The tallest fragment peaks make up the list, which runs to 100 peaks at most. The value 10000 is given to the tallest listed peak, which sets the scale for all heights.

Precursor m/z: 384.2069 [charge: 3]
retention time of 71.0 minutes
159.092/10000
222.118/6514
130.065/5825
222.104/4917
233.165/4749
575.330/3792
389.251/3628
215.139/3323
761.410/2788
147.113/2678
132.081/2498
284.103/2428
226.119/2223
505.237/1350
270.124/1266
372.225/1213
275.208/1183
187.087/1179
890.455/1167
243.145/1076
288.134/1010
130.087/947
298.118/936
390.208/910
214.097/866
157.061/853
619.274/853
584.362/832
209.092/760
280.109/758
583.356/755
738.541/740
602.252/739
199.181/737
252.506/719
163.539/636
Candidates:
* FLEWWNKK: 0.99
Calculated mass: 1149.5971 Da | Error: +1.5 ppm | Matched intensity: 43% | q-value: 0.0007 | Protein match: Uncharacterized protein (KK1_014378, A0A151SVY1) | Position in protein: 73-80 | Species: Cajanus cajan | Precursor neutral mass: 1149.599 Da | Stretches of unproven order: F1-L2
Fragment assignments:
147.113 → y1
275.208 → y2
389.251 → y3
575.330 → y4
761.410 → y5
890.455 → y6
130.087 → y1-NH3
372.225 → y3-NH3
233.165 → a2
243.145 → internal NK
159.092 → W immonium

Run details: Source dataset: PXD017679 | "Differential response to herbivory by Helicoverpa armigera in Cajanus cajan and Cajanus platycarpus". The sample under study is from Cajanus cajan. Proteolytic enzyme: trypsin. Data acquired on Q Exactive HF.